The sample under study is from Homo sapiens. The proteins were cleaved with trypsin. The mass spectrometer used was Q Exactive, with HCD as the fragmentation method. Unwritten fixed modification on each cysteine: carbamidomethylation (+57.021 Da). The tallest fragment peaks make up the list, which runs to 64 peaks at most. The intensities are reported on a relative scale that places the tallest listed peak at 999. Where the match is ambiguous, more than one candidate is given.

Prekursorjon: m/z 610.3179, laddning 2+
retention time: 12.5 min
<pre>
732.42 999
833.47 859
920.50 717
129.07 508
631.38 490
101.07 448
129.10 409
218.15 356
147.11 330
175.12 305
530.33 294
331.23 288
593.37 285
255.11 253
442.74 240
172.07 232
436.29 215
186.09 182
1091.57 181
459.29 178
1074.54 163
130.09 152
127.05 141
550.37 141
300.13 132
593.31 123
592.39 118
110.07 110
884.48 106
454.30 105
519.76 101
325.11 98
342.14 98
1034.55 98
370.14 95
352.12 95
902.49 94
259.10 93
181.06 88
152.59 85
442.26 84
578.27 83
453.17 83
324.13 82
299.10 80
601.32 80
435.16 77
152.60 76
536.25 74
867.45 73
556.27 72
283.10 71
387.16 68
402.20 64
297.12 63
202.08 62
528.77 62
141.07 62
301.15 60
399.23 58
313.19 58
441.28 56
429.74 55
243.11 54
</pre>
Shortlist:
#1 GAGNSTTTAQLAK: 0.99
Modifications: none
Calculated monoisotopic mass: 1218.6204 Da
Precursor error: +0.7 ppm
Explained intensity: 68%
Bond coverage: 11 of 12
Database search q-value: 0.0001
Protein match: Glycerophosphocholine phosphodiesterase GPCPD1 (GPCPD1, Q9NPB8)
Observed mass: 1218.621 Da
Stretches of unproven order: G1-A2
Explained peaks:
* 101.07 = a(2)
* 129.07 = b(2)
* 129.10 = y(1)-H2O
* 130.09 = y(1)-NH3
* 147.11 = y(1)
* 172.07 = GN internal
* 186.09 = b(3)
* 202.08 = NS internal
* 218.15 = y(2)
* 243.11 = AGN internal
* 259.10 = GNS internal
* 283.10 = b(4)-NH3
* 300.13 = b(4)
* 301.15 = TAQ internal
* 313.19 = AQL internal
* 331.23 = y(3)
* 370.14 = b(5)-NH3
* 387.16 = b(5)
* 402.20 = TTAQ internal
* 441.28 = y(4)-H2O
* 442.26 = y(4)-NH3
* 459.29 = y(4)
* 530.33 = y(5)
* 601.32 = precursor-H2O²⁺
* 631.38 = y(6)
* 732.42 = y(7)
* 833.47 = y(8)
* 902.49 = y(9)-H2O
* 920.50 = y(9)
* 1034.55 = y(10)
* 1074.54 = y(11)-NH3
* 1091.57 = y(11)